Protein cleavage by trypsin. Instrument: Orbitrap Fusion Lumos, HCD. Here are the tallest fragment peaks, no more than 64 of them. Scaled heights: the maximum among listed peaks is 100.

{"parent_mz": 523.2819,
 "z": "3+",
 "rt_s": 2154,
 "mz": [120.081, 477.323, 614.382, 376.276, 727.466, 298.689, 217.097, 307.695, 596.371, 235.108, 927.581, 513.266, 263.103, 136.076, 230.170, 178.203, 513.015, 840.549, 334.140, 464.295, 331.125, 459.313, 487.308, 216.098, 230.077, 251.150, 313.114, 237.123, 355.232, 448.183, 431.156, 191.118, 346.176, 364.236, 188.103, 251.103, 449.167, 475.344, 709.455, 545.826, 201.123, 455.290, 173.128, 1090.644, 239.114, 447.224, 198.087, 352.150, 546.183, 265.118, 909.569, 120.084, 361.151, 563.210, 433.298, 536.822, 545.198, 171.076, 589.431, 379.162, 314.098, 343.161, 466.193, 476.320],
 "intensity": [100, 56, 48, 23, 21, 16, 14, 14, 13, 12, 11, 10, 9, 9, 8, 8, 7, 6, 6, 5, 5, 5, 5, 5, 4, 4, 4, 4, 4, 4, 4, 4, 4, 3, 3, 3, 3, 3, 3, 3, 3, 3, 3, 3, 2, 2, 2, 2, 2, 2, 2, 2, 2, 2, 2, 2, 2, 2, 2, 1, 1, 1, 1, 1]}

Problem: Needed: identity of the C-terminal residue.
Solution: Lysine, K.

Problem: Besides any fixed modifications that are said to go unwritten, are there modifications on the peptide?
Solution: Yes. To be listed: a TMT 6/10/11-plex tag on K11.

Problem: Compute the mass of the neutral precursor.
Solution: 1566.824 Da, obtained as 3 × (m/z − 1.00728).

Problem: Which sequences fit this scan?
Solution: FDNTYSLLHTK[+229.1629]
Assignment confidence: very high

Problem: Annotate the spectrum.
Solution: 120.081 immonium F, 477.323 y2, 614.382 y3, 376.276 y1, 727.466 y4, 298.689 y3-H2O^2, 307.695 y3^2, 596.371 y3-H2O, 235.108 a2, 927.581 y6, 263.103 b2, 136.076 immonium Y, 230.170 cleaved tag, 840.549 y5, 334.140 TYS-H2O internal, 464.295 y6^2, 331.125 DNT internal, 459.313 y2-H2O, 216.098 NT internal, 230.077 DN internal, 251.150 LH internal, 313.114 DNT-H2O internal, 237.123 TY-CO internal, 355.232 y4-H2O^2, 364.236 y4^2, 188.103 NT-CO internal, 251.103 YS internal, 709.455 y4-H2O, 545.826 y7^2, 201.123 SL internal, 455.290 y6-H2O^2, 173.128 SL-CO internal, 1090.644 y7, 239.114 HT internal, 198.087 NT-H2O internal, 352.150 TYS internal, 265.118 TY internal, 909.569 y6-H2O, 361.151 NTY-H2O internal, 536.822 y7-H2O^2, 379.162 NTY internal, 466.193 NTYS internal